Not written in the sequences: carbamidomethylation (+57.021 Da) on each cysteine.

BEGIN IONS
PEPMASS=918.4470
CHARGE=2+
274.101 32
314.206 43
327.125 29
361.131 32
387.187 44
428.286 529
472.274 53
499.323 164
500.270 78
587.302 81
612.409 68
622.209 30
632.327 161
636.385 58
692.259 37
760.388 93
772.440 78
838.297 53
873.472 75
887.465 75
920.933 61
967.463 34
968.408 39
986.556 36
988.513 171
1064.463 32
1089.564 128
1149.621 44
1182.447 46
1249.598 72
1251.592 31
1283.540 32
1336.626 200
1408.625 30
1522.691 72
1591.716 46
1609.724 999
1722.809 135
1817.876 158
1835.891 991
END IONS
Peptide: IISN[Deamidated]ASCTTN[Deamidated]CLAPLAK - 98%
Elemental formula: C76H130N20O28S2
From protein: Glyceraldehyde-3-phosphate dehydrogenase (GAPDH, P04406)
Position in protein: 146-162
Organism: Homo sapiens
Residues the ladder does not order: N4-A5, P14-K17
Explained peaks:
ion	m/z
b3	314.21
internal ISN[Deamidated]A	387.19
y4	428.29
a5	472.27
y5	499.32
b5	500.27
b6	587.30
y6	612.41
y7	772.44
y8	887.47
y9	988.51
b10	1064.46
y10	1089.56
y11	1249.60
y12	1336.63
b13	1408.63
y14	1522.69
y15-H2O	1591.72
y15	1609.72
y16	1722.81
precursor	1835.89

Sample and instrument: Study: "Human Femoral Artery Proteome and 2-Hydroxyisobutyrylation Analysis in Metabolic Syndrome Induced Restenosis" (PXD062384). The origin of the sample is Homo sapiens. Protease: trypsin. Measurements were performed with timsTOF Pro as the instrument. The software merged each recognised isotope cluster into one peak at charge 1.